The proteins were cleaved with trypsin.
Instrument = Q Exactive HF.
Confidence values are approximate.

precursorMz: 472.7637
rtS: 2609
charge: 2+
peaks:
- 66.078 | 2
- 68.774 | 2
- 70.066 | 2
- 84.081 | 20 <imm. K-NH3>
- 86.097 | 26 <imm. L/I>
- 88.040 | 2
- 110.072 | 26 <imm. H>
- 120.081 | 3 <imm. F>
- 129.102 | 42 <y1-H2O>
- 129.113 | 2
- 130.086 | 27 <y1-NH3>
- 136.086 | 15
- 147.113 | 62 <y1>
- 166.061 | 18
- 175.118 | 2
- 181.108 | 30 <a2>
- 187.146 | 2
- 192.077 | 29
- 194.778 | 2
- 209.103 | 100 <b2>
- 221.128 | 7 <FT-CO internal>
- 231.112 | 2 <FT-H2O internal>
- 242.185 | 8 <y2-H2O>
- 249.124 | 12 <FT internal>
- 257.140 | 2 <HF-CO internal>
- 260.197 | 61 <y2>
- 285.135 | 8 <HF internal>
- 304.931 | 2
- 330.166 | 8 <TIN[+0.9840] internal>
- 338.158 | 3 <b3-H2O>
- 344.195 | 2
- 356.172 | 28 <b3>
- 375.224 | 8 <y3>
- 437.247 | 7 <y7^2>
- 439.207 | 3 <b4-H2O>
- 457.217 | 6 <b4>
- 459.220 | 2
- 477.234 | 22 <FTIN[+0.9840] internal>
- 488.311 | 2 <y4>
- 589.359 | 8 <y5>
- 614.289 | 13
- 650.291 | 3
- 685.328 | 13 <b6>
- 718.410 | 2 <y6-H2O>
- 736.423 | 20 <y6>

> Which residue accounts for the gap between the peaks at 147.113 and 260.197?
The gap equals 113.084 and corresponds to leucine or isoleucine (L/I), which has a residue mass of 113.084.

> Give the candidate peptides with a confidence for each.
AHFTIN[+0.9840]IK
Conf.: confident, 99%

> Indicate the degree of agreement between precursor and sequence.
With a calculated m/z of 472.7636, the error comes to +0.1 ppm.